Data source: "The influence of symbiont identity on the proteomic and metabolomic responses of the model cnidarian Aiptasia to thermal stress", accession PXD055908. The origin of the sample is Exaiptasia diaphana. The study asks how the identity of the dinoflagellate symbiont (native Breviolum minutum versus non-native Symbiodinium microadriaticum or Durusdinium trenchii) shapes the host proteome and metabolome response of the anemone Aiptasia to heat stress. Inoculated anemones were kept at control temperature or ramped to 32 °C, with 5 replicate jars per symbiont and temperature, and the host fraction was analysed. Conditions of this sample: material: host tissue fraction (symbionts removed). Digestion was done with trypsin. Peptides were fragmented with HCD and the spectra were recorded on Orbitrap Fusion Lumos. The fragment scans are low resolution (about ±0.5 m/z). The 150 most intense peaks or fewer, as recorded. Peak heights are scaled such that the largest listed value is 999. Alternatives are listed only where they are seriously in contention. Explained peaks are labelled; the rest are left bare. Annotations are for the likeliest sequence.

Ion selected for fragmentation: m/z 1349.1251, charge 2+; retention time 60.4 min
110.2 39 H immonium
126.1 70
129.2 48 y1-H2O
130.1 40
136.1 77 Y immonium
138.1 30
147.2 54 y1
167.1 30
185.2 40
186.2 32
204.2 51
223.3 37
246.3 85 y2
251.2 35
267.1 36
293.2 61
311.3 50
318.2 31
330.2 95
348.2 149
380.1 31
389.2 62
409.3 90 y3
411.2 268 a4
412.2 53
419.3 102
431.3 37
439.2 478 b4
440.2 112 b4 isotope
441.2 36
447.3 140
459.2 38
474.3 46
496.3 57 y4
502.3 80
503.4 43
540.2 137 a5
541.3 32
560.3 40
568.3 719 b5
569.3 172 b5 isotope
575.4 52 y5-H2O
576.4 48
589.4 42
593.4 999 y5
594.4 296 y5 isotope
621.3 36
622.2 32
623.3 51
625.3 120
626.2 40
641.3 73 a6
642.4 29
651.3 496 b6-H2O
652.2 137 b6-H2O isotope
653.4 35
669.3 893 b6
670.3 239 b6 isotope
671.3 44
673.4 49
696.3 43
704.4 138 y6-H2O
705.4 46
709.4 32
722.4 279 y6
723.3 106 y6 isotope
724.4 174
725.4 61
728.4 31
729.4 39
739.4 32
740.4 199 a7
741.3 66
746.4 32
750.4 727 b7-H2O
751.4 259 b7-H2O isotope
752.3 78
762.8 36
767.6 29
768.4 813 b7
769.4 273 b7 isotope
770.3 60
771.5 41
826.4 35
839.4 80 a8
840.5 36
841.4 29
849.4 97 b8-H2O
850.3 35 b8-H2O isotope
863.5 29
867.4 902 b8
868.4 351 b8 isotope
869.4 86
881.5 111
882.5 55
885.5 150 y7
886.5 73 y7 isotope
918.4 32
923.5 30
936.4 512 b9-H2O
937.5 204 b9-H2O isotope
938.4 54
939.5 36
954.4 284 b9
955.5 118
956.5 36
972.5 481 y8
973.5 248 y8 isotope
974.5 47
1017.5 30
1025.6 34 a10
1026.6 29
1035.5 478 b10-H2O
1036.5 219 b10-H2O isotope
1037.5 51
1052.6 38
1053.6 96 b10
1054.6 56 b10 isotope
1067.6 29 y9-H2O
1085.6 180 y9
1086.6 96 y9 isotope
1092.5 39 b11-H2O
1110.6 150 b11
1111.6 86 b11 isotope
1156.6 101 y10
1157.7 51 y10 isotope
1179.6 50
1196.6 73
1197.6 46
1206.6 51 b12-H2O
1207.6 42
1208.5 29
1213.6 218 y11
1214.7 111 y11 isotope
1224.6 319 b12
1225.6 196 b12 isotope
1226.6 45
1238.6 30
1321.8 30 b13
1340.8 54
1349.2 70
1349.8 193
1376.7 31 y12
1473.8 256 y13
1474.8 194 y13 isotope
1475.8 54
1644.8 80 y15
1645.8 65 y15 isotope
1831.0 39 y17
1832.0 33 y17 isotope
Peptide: C[+39.9949]SAHETVVSVGNPYGAISYEPSYVK
Assignment confidence: 70%
Other candidates: none found